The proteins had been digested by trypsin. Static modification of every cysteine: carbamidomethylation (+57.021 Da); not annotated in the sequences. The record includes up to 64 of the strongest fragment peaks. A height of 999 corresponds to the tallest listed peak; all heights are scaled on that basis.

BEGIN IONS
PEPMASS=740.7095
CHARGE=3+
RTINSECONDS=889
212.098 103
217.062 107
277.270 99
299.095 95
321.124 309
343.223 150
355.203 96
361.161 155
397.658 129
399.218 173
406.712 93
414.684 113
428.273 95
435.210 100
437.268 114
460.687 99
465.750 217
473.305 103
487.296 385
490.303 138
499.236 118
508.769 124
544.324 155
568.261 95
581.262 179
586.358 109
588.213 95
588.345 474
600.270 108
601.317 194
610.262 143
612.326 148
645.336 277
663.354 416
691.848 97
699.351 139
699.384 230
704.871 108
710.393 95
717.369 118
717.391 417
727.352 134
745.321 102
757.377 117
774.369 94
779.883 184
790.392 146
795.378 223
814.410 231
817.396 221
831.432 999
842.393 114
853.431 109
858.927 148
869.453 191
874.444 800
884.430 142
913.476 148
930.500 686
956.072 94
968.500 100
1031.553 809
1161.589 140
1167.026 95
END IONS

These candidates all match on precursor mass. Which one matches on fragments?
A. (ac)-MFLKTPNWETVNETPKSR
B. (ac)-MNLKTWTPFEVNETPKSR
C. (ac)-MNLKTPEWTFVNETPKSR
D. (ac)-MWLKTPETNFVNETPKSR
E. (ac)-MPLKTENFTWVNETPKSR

A, (ac)-MFLKTPNWETVNETPKSR. Looking at matched b and y ions, we get 10 for A, 7 for B, 6 for C, 8 for D and 6 for E.

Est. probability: 0.99
Peak annotations:
y(4)	487.296
y(5)	588.345
y(6)	717.391
y(7)	831.432
y(8)	930.500
y(8)^2+	465.750
y(9)	1031.553
b(2)	321.124
b(5)	663.354
b(7)	874.444
y(6)-18	699.384
y(7)-17	814.410
y(8)-17	913.476
b(5)-18	645.336
int FLKT	490.303